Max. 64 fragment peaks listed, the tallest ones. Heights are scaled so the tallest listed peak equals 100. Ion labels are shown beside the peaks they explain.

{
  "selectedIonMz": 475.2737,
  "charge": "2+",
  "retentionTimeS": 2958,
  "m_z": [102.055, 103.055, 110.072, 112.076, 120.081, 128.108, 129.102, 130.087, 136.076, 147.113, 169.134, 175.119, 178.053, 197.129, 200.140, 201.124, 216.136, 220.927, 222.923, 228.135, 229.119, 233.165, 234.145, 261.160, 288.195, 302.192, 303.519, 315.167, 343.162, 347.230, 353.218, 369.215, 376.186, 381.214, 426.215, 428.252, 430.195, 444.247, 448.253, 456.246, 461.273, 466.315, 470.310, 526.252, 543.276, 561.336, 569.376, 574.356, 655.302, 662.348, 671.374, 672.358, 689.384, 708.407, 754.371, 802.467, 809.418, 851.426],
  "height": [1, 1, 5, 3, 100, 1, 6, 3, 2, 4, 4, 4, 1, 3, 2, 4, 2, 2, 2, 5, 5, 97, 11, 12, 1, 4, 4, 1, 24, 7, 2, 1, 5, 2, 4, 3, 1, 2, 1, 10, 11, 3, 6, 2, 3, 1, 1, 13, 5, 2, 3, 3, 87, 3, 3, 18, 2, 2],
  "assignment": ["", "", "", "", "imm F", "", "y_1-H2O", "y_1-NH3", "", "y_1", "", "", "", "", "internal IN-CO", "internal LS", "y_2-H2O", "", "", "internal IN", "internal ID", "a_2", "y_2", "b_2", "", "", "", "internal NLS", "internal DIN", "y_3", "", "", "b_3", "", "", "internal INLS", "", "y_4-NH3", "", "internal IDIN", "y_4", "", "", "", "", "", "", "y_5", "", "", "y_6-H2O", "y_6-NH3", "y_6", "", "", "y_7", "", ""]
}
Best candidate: FIDINLSK
Certainty: very high, 99%
Modified residues: none | Elemental formula: C44H72N10O13 | Cleavages seen: 7 of 7 | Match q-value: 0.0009 | Precursor neutral mass: 948.533 Da | Stretches of unproven order: none

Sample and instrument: Origin (species): Cohnella sp. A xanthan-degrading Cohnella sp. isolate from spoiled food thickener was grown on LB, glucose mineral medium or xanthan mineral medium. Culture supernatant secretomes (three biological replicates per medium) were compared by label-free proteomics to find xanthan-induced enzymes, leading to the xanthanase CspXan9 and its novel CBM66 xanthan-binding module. Sample details: strain: 56 VKM B-36720; genome: JAZDQE000000000; material: culture supernatant (secretome); extract: in-gel tryptic digest. The protein sample was treated with trypsin for digestion. Fragment spectra were generated by HCD and measured on Q Exactive HF.